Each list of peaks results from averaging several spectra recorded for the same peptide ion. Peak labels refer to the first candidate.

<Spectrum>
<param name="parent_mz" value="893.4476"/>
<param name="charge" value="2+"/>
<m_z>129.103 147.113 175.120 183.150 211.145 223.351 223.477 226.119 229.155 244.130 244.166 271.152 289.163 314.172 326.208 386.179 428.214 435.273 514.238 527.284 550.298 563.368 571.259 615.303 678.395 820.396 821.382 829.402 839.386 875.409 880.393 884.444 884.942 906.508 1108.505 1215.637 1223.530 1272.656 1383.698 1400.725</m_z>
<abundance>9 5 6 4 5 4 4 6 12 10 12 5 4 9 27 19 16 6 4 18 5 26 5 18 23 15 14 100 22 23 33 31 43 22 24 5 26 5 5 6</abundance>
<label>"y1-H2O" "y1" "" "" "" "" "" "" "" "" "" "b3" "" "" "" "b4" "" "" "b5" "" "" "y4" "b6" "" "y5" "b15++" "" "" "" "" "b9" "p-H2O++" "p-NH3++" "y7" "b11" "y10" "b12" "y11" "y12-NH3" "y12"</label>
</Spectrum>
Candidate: GGRDQGPPDLDDIFRK
How sure: almost certain
Molecular formula: C76H120N24O26; Theoretical neutral mass: 1784.8806 Da; Intensity explained: 49%; Cleavages seen: 8 of 15; Protein: Modulator of FtsH protease HflK (hflK, P0ABC7); Position in protein: 32-47; Order not shown by the fragments: G1-R3, P7-D9, L10-D11, I13-R15

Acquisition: organism=Escherichia coli. MS/MS fragmentation: HCD.